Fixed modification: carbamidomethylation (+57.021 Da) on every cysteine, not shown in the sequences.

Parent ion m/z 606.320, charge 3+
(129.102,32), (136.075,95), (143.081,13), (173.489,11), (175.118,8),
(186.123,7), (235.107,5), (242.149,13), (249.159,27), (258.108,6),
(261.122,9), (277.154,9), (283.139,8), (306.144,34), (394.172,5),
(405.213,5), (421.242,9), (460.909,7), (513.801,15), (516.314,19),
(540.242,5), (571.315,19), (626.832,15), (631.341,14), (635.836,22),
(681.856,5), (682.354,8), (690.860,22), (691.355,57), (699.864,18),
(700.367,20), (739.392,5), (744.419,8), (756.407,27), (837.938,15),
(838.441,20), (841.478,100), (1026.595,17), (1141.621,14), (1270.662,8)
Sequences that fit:
1. AAYLQEN(deam)GKPLDEVLR - near certain, 99%
Formula: C80H129N21O27
Monoisotopic mass: 1815.9367 Da
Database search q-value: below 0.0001
Taxon: Mus musculus
Measured neutral mass: 1815.938 Da
Assigned peaks: imm Y at 136.075 | b2 at 143.081 | y1 at 175.118 | internal GK at 186.123 | internal AY at 235.107 | internal LQ at 242.149 | internal YL-CO at 249.159 | internal QE at 258.108 | internal YL at 277.154 | b3 at 306.144 | internal YLQ at 405.213 | y7++ at 421.242 | y9++ at 513.801 | y4 at 516.314 | y10++ at 571.315 | y11-H2O++ at 626.832 | y5 at 631.341 | y11++ at 635.836 | y12-H2O++ at 690.860 | y12-NH3++ at 691.355 | y12++ at 699.864 | y12++ M+1 at 700.367 | y6 at 744.419 | y13++ at 756.407 | y14++ at 837.938 | y14++ M+1 at 838.441 | y7 at 841.478 | y9 at 1026.595 | y10 at 1141.621 | y11 at 1270.662

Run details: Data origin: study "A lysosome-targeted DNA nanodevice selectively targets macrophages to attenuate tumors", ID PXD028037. The material is from Mus musculus. The enzyme used for digestion was trypsin. Acquisition: HCD on Orbitrap Fusion Lumos.